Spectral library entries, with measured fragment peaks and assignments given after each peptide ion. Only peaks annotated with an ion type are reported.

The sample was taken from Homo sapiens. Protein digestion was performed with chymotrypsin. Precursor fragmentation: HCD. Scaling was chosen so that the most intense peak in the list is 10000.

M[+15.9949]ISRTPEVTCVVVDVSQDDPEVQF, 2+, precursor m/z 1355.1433
```text
227.1030[3623] = int. PE
228.1346[1732] = int. VQ
276.1348[2944] = y2-H2O
277.1189[2520] = y2-NH3
294.1455[2612] = y2
326.1718[3394] = int. PEV
342.1304[1328] = int. DPE
393.2143[1381] = y3
441.1994[1292] = int. DPEV
446.1530[1898] = int. SQDD
454.2308[3350] = int. PEVQ
605.3090[2064] = b5
619.3100[10000] = y5
734.3376[1276] = y6
831.4048[1383] = b7
930.4720[2786] = b8
1031.5204[1236] = b9
1064.4547[2300] = y9
1205.6024[1366] = a11
1233.5983[4241] = b11
1268.6685[1248] = b12-CH4SO
1332.6672[5728] = b12
1367.7374[1555] = b13-CH4SO
1431.7354[6426] = b13
1546.7625[3516] = b14
1645.8311[5015] = b15
```
Probability: 98%